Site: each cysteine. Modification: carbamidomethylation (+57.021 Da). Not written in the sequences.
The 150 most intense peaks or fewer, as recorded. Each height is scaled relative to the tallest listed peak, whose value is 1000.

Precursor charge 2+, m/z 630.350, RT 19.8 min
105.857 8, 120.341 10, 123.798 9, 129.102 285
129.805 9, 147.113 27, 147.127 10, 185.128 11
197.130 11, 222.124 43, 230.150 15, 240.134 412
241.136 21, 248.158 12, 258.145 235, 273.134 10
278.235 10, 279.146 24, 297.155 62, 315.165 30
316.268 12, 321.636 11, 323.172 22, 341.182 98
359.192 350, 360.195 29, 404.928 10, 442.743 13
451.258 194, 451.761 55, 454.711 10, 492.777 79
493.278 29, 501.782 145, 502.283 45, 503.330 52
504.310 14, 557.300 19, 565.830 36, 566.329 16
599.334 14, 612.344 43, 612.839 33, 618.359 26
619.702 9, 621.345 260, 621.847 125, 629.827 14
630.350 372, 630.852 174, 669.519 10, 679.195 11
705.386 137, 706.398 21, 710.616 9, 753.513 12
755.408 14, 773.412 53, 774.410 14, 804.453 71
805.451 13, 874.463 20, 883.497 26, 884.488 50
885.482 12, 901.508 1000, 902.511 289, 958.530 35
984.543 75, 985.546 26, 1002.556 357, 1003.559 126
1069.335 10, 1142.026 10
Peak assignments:
m/z 147.113: y1
m/z 248.158: y2
m/z 503.330: y4
m/z 618.359: y5
m/z 705.386: y6
m/z 804.453: y7
m/z 901.508: y8
m/z 451.258: y8 2+
m/z 1002.556: y9
m/z 501.782: y9 2+
m/z 565.830: y10 2+
m/z 258.145: b2
m/z 359.192: b3
m/z 557.300: b10 2+
m/z 129.102: y1-H2O
m/z 883.497: y8-H2O
m/z 884.488: y8-NH3
m/z 442.743: y8-NH3 2+
m/z 984.543: y9-H2O
m/z 492.777: y9-H2O 2+
m/z 240.134: b2-H2O
m/z 341.182: b3-H2O
m/z 230.150: a2
m/z 621.345: p-H2O 2+
m/z 630.350: p 2+
m/z 197.130: PV internal
m/z 241.136: b2-H2O iso1
m/z 360.195: b3 iso1
m/z 451.761: y8 2+ iso1
m/z 493.278: y9-H2O 2+ iso1
m/z 502.283: y9 2+ iso1
m/z 566.329: y10 2+ iso1
m/z 621.847: p-H2O 2+ iso1
m/z 630.852: p 2+ iso1
m/z 805.451: y7 iso1
m/z 902.511: y8 iso1
m/z 985.546: y9-H2O iso1
m/z 1003.559: y9 iso1
Peptide matches:
- EKTPVSDRVTK (99%)
PTMs: none
Calculated monoisotopic mass: 1258.6881 Da
Explained intensity: 89%
Protein's organism: Homo sapiens
Observed mass: 1258.685 Da

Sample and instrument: organism=Homo sapiens. Fragment ions were generated by HCD.